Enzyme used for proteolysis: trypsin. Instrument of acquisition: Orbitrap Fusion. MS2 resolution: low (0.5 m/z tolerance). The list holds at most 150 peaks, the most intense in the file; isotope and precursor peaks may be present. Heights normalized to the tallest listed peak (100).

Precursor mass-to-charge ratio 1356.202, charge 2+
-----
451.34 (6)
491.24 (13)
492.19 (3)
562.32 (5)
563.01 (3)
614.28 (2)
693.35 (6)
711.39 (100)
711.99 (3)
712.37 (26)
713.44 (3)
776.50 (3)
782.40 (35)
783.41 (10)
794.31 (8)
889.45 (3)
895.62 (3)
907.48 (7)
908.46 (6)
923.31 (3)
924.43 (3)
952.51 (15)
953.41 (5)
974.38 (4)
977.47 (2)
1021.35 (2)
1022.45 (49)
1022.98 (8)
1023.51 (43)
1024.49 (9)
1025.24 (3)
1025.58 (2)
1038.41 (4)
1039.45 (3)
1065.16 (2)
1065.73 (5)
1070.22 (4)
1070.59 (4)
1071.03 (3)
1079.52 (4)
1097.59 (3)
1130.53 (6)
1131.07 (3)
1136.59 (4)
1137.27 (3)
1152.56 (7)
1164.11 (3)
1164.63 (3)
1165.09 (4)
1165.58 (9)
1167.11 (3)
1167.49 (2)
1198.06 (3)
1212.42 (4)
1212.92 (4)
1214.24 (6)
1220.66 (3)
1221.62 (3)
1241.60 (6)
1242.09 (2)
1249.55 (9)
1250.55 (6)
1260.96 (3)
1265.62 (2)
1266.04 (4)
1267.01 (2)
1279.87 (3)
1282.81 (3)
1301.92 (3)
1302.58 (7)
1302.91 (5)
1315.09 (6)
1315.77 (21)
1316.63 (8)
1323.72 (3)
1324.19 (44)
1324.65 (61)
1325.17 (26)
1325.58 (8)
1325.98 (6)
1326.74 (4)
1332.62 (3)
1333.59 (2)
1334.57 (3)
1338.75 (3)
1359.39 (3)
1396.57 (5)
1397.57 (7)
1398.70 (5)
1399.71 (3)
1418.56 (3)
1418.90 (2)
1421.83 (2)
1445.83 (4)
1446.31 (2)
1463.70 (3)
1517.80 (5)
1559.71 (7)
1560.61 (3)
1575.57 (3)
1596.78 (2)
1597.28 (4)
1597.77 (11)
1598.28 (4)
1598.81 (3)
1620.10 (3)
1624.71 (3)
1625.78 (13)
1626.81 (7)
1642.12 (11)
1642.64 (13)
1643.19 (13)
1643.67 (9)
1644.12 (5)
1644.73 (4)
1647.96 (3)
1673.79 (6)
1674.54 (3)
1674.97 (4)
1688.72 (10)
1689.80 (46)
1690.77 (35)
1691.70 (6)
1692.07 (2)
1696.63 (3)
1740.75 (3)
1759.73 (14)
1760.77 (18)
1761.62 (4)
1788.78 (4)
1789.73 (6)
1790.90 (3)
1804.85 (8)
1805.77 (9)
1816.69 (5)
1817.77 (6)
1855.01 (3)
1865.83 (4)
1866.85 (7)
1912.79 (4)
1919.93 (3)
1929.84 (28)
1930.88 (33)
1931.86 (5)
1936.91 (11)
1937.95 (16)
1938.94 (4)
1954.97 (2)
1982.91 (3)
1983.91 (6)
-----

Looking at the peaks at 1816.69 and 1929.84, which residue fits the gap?
The peaks are 113.15 apart, matching leucine or isoleucine (L/I) with residue mass 113.08.

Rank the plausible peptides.
  (+304.21)-ADAMTLDGGLM(+15.99)YEAGLAPYK(+304.21) | 99%

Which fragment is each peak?
| m/z | ion |
|---|---|
| 451.34 | y1 |
| 614.28 | y2 |
| 711.39 | y3 |
| 782.40 | y4 |
| 895.62 | y5 |
| 952.51 | y6 |
| 1152.56 | y8 |
| 1315.77 | y9 |
| 1689.80 | y13 |
| 1804.85 | y14 |
| 491.24 | b2 |
| 562.32 | b3 |
| 794.31 | b5 |
| 907.48 | b6 |
| 1022.45 | b7 |
| 1079.52 | b8 |
| 1136.59 | b9 |
| 1249.55 | b10 |
| 1396.57 | b11 |
| 1559.71 | b12 |
| 1688.72 | b13 |
| 1759.73 | b14 |
| 1816.69 | b15 |
| 1929.84 | b16 |
| 889.45 | b6-H2O |
| 1982.91 | b17-H2O |
| 1221.62 | a10 |
| 492.19 | b2 M+1 |
| 783.41 | y4 M+1 |
| 953.41 | y6 M+1 |
| 1250.55 | b10 M+1 |
| 1316.63 | y9 M+1 |
| 1560.61 | b12 M+1 |
| 1690.77 | y13 M+1 |
| 1760.77 | b14 M+1 |
| 1805.77 | y14 M+1 |
| 1817.77 | b15 M+1 |
| 1930.88 | b16 M+1 |

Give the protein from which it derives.
Lactotransferrin (LTF, F7BYZ5), residues 73 to 92 (shared; other genes: 1).

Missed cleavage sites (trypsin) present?
Missed sites: 0.

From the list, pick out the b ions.
b2, b3, b5, b6, b7, b8, b9, b10, b11, b12, b13, b14, b15 and b16.

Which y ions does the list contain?
y1, y2, y3, y4, y5, y6, y8, y9, y13 and y14.